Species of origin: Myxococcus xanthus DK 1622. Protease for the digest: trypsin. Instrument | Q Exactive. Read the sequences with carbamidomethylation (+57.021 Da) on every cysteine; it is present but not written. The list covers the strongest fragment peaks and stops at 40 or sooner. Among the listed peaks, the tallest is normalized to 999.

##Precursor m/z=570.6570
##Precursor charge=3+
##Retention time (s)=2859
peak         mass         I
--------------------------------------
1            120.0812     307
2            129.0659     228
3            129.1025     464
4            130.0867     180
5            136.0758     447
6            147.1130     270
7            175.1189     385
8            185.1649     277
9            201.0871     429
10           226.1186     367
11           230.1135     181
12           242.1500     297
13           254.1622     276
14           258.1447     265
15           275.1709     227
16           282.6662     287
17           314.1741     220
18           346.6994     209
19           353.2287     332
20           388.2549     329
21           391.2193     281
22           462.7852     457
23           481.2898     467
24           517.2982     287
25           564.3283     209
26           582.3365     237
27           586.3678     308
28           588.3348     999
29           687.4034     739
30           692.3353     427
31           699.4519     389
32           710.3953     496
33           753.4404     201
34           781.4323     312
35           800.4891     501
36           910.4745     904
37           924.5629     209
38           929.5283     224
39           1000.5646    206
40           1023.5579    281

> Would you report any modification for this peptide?
No modification to report.

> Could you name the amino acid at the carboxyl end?
K, that is, lysine.

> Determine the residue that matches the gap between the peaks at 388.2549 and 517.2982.
Difference 129.0433, in line with glutamate (E) (residue mass 129.0426).

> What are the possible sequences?
RPVQTQAELVAELQK
Match confidence: confident
Runners-up: none

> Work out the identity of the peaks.
y5+ = 588.3348; b8+ = 910.4745; y6+ = 687.4034; y7+ = 800.4891; b6+ = 710.3953; b4+ = 481.2898; y1-H2O+ = 129.1025; int(AE) = 201.0871; b3+ = 353.2287; y3+ = 388.2549; b7+ = 781.4323; int(LQ) = 242.1500; y4+ = 517.2982; b5-H2O++ = 282.6662; b7++ = 391.2193; b9+ = 1023.5579; b2+ = 254.1622; y1+ = 147.1130; y2-NH3+ = 258.1447; b5+ = 582.3365; y2+ = 275.1709; y8+ = 929.5283; b6-H2O++ = 346.6994; b5-H2O+ = 564.3283; y9+ = 1000.5646; a7+ = 753.4404; int(QT) = 230.1135; y1-NH3+ = 130.0867

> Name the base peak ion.
Peak at m/z 588.3348, assigned y5+: the last 5 residues (AELQK), charge 1+.

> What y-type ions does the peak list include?
y1, y2, y3, y4, y5, y6, y7, y8 and y9.

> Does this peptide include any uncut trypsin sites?
Zero.